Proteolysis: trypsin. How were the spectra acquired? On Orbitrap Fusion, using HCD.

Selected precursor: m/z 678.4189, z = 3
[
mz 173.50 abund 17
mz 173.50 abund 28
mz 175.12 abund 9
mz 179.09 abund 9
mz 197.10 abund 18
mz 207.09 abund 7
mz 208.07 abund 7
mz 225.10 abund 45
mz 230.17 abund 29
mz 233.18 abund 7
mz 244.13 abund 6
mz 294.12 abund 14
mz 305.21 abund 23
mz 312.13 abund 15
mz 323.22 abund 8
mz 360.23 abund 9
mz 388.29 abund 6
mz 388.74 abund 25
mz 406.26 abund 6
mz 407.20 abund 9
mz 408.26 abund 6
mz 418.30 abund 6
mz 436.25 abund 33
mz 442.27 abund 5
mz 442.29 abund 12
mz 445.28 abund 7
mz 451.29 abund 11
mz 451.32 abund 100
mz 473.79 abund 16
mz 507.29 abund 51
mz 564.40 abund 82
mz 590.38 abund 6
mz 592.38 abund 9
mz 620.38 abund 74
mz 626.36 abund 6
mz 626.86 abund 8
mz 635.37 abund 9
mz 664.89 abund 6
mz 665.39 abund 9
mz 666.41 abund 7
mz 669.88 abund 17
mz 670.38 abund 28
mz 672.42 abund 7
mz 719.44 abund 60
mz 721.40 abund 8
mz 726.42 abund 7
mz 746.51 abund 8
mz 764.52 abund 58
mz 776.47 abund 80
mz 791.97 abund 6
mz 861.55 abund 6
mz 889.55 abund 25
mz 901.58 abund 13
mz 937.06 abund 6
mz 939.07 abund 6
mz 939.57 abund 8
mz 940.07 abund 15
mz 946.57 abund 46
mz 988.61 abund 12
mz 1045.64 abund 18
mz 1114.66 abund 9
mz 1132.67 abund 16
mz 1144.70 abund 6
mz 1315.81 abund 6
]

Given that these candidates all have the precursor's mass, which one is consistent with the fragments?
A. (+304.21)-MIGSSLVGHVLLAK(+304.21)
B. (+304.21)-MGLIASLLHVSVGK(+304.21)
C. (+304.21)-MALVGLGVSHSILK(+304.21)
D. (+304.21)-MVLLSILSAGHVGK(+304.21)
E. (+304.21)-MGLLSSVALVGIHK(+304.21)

Best fit: C

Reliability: 0.99
Peaks accounted for: 197.10 is int(SH-CO), 207.09 is int(SH-H2O), 225.10 is int(SH), 244.13 is int(GVS), 294.12 is int(SHS-H2O), 305.21 is tag ion, 312.13 is int(SHS), 408.26 is a(1), 436.25 is b(1), 442.29 is y(5)-H2O++, 451.29 is y(5)++, 451.32 is y(1), 507.29 is b(2), 564.40 is y(2), 592.38 is a(3), 620.38 is b(3), 626.36 is b(10)-H2O++, 626.86 is b(10)-H2O++ isotope, 635.37 is b(10)++, 669.88 is b(11)-H2O++, 670.38 is b(11)-H2O++ isotope, 672.42 is precursor-H2O+++, 719.44 is b(4), 726.42 is b(12)-H2O++, 746.51 is y(4)-H2O, 764.52 is y(4), 776.47 is b(5), 791.97 is b(13)++, 861.55 is a(6), 889.55 is b(6), 901.58 is y(5), 946.57 is b(7), 988.61 is y(6), 1045.64 is b(8), 1114.66 is b(9)-H2O, 1132.67 is b(9), 1144.70 is y(8)